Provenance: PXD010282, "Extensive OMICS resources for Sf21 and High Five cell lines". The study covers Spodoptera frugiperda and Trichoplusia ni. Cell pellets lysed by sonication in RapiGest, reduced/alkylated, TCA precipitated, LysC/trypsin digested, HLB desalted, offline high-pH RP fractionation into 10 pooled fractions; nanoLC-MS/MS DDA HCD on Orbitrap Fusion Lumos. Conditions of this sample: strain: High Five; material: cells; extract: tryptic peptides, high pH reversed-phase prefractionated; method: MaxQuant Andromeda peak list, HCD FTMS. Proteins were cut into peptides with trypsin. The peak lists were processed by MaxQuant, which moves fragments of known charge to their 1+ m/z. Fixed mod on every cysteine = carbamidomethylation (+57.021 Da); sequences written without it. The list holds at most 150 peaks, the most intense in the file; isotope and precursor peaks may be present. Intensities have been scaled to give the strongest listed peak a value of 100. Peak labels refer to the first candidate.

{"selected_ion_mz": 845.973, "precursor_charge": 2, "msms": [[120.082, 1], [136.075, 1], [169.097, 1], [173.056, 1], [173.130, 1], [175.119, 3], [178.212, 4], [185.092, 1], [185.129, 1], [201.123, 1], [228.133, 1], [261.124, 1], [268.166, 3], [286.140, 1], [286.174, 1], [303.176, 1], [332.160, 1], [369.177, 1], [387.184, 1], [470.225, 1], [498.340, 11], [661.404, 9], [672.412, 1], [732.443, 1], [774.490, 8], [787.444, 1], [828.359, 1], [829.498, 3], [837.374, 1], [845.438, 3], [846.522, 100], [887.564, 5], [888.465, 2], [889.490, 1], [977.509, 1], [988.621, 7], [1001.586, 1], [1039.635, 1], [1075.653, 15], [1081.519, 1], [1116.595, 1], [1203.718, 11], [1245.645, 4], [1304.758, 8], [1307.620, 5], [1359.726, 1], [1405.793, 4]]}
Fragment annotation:
y1 +R	175.119
y4 +PLL	498.340
y5 +Y	661.404
y6 +L	774.490
y7 +L	887.564
y8 +T	988.621
y9 +S	1075.653
y10 +Q	1203.718
y11 +T	1304.758
y12 +T	1405.793
b3 +ADV	286.140
b4 +T	387.184
b4-H2O	369.177
b5-H2O	470.225
internal-VT-CO	173.130
internal-VT	201.123
internal-YP	261.124
Y immonium	136.075
Best hit: ADVTTQSTLLYPLLR [99%]
Theoretical neutral mass: 1689.9301 Da
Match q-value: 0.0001
Order not fixed by the main ion series: A1-V3, P12-L14